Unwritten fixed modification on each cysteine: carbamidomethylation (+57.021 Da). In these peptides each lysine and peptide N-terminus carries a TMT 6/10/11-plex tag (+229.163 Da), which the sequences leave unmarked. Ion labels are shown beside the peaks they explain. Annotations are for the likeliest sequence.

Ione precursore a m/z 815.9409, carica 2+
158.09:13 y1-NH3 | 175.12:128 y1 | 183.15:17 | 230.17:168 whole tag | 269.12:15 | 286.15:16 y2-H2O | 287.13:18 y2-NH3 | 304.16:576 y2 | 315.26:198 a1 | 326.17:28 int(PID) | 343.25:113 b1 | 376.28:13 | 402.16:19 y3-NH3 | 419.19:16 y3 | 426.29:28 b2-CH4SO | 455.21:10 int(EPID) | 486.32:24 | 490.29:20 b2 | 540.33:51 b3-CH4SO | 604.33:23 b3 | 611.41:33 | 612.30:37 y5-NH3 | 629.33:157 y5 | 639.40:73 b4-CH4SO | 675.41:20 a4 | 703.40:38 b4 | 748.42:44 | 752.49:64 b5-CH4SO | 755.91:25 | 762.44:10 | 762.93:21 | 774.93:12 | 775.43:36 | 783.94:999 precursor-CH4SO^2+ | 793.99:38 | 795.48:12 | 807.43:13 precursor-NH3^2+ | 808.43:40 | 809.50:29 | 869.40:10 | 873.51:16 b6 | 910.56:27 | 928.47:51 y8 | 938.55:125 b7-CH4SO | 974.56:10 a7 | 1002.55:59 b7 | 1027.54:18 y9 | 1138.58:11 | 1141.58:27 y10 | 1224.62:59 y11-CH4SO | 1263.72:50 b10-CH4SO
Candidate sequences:
1) IM[Oxidation]NVLGEPIDER (confidence 99%)
Mods: oxidation on M2
Molecular formula: C67[13C]4H120N17[15N]O23S
Calculated monoisotopic mass: 1629.8599 Da
Mass error: +4.5 ppm
Explained intensity: 89%
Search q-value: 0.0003

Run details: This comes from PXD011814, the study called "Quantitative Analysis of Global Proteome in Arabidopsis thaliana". Taxonomy: Arabidopsis thaliana. Sample conditions: material: seedling. The peptides come from proteins digested with trypsin. MS instrument: Q Exactive | fragmentation: HCD.